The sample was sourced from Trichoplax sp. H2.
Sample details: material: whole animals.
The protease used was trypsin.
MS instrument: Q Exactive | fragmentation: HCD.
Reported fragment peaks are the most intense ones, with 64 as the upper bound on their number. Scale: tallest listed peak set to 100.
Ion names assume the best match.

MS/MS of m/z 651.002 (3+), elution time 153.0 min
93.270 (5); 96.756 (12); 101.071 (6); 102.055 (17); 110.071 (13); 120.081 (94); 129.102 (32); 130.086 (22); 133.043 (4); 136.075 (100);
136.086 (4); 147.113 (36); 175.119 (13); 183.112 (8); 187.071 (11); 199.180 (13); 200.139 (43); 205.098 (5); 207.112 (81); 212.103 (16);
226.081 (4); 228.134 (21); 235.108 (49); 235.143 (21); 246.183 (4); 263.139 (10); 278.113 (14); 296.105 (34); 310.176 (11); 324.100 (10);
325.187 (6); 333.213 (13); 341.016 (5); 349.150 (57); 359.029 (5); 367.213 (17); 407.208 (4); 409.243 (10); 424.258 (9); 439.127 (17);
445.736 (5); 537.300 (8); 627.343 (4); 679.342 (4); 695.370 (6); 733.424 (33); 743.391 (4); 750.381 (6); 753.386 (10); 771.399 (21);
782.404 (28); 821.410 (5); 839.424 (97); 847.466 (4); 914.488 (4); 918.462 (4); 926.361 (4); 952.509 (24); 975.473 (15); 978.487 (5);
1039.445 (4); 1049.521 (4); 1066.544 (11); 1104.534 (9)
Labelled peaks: 102.055 -> Imm-E, 120.081 -> Imm-F, 129.102 -> y1-H2O, 130.086 -> y1-NH3, 136.075 -> Imm-Y, 147.113 -> y1, 199.180 -> a2, 310.176 -> y2, 325.187 -> int PNI, 367.213 -> y6++, 409.243 -> y3, 424.258 -> int PNIV, 627.343 -> b5, 733.424 -> y6, 753.386 -> b7-H2O, 771.399 -> b7, 821.410 -> b15++, 847.466 -> y7, 918.462 -> b8, 975.473 -> b9, 1104.534 -> b10
Putative peptide: IIREDGSFGENPNIVYK
How sure: 99%
PTMs: none
Chemical formula: C87H135N23O28
Monoisotopic mass: 1949.9847 Da
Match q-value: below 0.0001
Protein: Gephyrin (TRIADDRAFT_61235, B3SAE9)
Position in protein: 33-49
Observed mass: 1949.984 Da
Likely interfering peptide: AYNLGSGTGFSVK (2+, m/z 650.83): 235.108 -> b2, 246.183 -> y2, 333.213 -> y3, 349.150 -> b3, 537.300 -> y5, 695.370 -> y7, 782.404 -> y8, 839.424 -> y9, 952.509 -> y10, 1066.544 -> y11